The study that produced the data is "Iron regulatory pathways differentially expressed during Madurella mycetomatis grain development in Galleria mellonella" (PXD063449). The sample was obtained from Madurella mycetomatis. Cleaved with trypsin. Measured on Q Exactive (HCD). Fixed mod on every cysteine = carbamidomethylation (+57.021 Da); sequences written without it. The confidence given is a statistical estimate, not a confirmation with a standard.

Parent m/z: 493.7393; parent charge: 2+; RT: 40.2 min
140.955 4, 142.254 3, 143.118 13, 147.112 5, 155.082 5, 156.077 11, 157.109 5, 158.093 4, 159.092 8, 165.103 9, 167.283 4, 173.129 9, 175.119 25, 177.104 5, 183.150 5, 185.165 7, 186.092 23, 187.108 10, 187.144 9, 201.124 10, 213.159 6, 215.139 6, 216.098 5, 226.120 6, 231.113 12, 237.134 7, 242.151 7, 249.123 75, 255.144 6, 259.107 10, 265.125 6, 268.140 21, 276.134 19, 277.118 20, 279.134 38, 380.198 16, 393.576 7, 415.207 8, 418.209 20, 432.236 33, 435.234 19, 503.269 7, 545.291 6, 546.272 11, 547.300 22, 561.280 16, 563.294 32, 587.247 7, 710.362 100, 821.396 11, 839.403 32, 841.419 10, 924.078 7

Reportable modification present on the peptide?
None to report.

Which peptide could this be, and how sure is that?
1) FEFQRPY 99%

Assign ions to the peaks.
* 249.123 = a2
* 259.107 = b2-18
* 276.134 = int FQ
* 277.118 = b2
* 279.134 = y2
* 418.209 = y3-17
* 432.236 = int FQR
* 435.234 = y3
* 546.272 = y4-17
* 561.280 = int EFQR
* 563.294 = y4
* 710.362 = y5
* 821.396 = y6-18
* 839.403 = y6